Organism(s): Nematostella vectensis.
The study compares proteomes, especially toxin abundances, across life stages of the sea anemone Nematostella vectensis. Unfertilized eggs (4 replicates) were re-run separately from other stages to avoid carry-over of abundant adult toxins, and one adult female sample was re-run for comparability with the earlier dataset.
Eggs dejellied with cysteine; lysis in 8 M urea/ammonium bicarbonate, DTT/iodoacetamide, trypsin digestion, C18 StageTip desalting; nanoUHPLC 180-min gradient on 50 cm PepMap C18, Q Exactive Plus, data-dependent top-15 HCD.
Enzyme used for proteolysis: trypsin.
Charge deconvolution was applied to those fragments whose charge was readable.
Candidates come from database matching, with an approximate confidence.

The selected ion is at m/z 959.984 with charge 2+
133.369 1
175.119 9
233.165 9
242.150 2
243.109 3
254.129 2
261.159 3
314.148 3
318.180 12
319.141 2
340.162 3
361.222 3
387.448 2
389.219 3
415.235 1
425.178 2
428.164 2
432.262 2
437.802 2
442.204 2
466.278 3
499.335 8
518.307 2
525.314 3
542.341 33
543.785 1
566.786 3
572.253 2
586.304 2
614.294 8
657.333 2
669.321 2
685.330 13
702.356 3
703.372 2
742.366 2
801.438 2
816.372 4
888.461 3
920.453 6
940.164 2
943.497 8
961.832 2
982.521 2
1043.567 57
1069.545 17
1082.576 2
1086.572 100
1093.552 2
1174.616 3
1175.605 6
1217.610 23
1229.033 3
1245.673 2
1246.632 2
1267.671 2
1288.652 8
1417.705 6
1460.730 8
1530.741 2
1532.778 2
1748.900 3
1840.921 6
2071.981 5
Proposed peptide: FLGAAGNAMPTSC[Carbamidomethyl]VPVK[Carbamyl]R
Confidence in the match: strong, 90%
Elemental formula: C82H135N25O24S2
Explained intensity: 60%
Order not fixed by the main ion series: F1-L2, A5-N7, P10-T11, C13-V14, P15-K17
Assignments: [(175.119, "y1+"), (542.341, "y4+"), (801.438, "y6+"), (888.461, "y7+"), (1086.572, "y9+"), (543.785, "y9++"), (1217.610, "y10+"), (1288.652, "y11+"), (1530.741, "y14+"), (261.159, "b2+"), (318.180, "b3+"), (389.219, "b4+"), (702.356, "b8+"), (525.314, "y4-NH3+"), (1069.545, "y9-NH3+"), (614.294, "b7-NH3+"), (685.330, "b8-NH3+"), (816.372, "b9-NH3+"), (233.165, "a2+"), (361.222, "a4+"), (242.150, "internal-LGA"), (243.109, "internal-AGN")]